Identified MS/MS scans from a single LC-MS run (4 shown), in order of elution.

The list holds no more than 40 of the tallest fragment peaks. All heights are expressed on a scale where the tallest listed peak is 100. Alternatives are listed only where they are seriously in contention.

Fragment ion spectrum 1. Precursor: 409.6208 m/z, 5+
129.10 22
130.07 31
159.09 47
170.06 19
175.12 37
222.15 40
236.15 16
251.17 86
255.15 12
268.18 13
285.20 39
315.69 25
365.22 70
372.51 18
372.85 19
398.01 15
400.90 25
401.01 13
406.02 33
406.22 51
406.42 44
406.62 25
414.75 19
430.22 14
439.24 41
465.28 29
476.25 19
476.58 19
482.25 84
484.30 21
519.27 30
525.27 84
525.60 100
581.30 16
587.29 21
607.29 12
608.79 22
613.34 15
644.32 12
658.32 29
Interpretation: RKWEEDRDTVVEGLRR (0.99)
Precursor error: +3.2 ppm; Explained intensity: 79%; Bond coverage: 11 of 15; Protein match: 1-acyl-sn-glycerol-3-phosphate acyltransferase gamma (AGPAT3, Q9NRZ7); Order not shown by the fragments: R1-K2, R7-D8, G13-R15
Ion assignments:
ion	m/z
y13^3+ 13C	525.60
y4^2+	251.17
y13^3+	525.27
y12^3+	482.25
y6^2+	365.22
p-H2O^5+ 13C	406.22
W immonium	159.09
p-H2O^5+ 13C2	406.42
y11^3+	439.24
b2	285.20
y1	175.12
p-H2O^5+	406.02
y8^2+	465.28
b10^2+	658.32
p-H2O^5+ 13C3	406.62
y10^3+	400.90
y5^2+	315.69
b9^2+	608.79
y14^3+	587.29
y4-NH3	484.30
y7^2+	414.75
b8^3+ 13C	372.85
b8^3+	372.51
b3^2+	236.15
y5-NH3	613.34
b2-NH3	268.18

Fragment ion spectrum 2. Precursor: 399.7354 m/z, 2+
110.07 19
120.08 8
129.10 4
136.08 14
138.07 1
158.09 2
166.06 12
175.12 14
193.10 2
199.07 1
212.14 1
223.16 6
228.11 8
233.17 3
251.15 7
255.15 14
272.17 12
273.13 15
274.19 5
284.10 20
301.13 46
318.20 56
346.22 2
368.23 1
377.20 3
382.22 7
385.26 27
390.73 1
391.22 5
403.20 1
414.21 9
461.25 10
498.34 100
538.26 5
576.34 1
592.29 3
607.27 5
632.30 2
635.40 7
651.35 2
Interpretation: YHLLPR (0.99)
Precursor error: +1.8 ppm; Explained intensity: 77%; Bond coverage: 5 of 5; Protein match: 1-acyl-sn-glycerol-3-phosphate acyltransferase gamma (AGPAT3, Q9NRZ7); Order not shown by the fragments: none
Ion assignments:
ion	m/z
y4	498.34
y5^2+	318.20
b2	301.13
y3	385.26
H immonium	110.07
a2	273.13
y2-NH3	255.15
y1	175.12
Y immonium	136.08
y2	272.17
b3	414.21
int. HL	251.15
y5	635.40
int. HL-CO	223.16
p-NH3^2+	391.22
y1-NH3	158.09
p-H2O^2+	390.73
y3-NH3	368.23

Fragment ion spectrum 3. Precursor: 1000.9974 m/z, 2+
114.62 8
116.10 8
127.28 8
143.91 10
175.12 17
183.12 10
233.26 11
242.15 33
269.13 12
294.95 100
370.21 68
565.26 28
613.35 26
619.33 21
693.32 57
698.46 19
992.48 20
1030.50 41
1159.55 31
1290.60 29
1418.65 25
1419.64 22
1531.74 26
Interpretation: LQQVLQMESHIQSTSDR isolated at M+1 (0.90)
Explained intensity: 56%; Bond coverage: 10 of 16; Protein match: Importin subunit beta-1 (KPNB1, Q14974); Order not shown by the fragments: L1-Q2, S9-I11, S13-D16
Ion assignments:
ion	m/z
b3	370.21
y6	693.32
y9	1030.50
b2	242.15
y10	1159.55
y11	1290.60
y5	565.26
y13	1531.74
y12	1418.65
y1	175.12

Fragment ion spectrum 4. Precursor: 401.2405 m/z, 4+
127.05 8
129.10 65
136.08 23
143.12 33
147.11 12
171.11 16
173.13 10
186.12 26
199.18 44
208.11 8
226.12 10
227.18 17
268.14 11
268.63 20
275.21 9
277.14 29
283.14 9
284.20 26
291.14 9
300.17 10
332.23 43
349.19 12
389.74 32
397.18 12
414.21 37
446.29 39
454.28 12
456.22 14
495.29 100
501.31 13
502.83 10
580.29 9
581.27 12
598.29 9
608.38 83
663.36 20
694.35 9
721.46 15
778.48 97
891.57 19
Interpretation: GNKNPSLLGILYGKK (0.95)
Precursor error: +1.8 ppm; Explained intensity: 84%; Bond coverage: 11 of 14; Protein match: 1-acyl-sn-glycerol-3-phosphate acyltransferase gamma (AGPAT3, Q9NRZ7); Order not shown by the fragments: G1-K3, P5-S6
Ion assignments:
ion	m/z
y4	495.29
y7	778.48
y5	608.38
y1-H2O	129.10
int. LL-CO	199.18
y3	332.23
y8^2+	446.29
b4	414.21
int. LG-CO	143.12
y7^2+	389.74
int. GK	186.12
int. LLG	284.20
Y immonium	136.08
y8	891.57
int. LL	227.18
int. LG	171.11
y6	721.46
int. YGK	349.19
b4-NH3	397.18
b6-NH3	581.27
y1	147.11
b3	300.17
y9^2+	502.83
b6-H2O	580.29
b7-NH3	694.35
b3-NH3	283.14
b6	598.29
y2	275.21
b6-NH3^2+	291.14

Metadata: The analysed material came from Homo sapiens. Digestion: trypsin. Fragmented by HCD.